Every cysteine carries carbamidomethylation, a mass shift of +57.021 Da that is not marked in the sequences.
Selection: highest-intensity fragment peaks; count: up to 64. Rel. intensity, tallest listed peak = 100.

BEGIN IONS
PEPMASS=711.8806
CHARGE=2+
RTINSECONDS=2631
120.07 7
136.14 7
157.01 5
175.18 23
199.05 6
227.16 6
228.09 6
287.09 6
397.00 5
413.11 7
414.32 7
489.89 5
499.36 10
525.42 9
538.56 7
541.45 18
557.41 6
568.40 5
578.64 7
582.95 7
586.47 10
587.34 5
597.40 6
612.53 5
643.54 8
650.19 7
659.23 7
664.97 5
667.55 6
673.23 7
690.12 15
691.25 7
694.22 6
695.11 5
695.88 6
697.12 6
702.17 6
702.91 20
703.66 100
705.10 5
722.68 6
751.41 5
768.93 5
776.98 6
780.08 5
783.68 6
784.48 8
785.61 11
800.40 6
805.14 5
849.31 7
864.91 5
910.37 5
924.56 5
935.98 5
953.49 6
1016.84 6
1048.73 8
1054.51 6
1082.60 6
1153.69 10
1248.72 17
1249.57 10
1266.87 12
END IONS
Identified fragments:
m/z 175.18: y1
m/z 953.49: y8
m/z 1054.51: y9
m/z 1153.69: y10
m/z 1266.87: y11
m/z 1048.73: b9
m/z 1248.72: b11
m/z 751.41: y6-H2O
m/z 702.91: parent-H2O++
m/z 120.07: imm. F
m/z 1249.57: b11 isotope
Candidate: RIVTIACSFAER [confident]
Modified residues: only the fixed ones
Chemical formula: C61H103N19O18S
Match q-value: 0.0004

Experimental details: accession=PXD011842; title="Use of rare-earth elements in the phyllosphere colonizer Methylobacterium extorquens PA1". Sample from Methylorubrum extorquens PA1. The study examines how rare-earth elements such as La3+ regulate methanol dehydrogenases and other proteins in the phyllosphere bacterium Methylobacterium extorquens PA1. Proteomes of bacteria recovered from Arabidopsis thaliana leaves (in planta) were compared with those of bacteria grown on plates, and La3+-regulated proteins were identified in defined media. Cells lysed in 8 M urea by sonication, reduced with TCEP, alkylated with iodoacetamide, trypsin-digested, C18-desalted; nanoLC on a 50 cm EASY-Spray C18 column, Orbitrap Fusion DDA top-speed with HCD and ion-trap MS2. Sample conditions: strain: PA1; material: bacterial cells; setting: in planta (Arabidopsis thaliana phyllosphere). The digest was prepared with trypsin. The instrument in this experiment was Orbitrap Fusion; ions were fragmented by HCD. Fragments were measured at unit resolution, so match them within 0.5 m/z.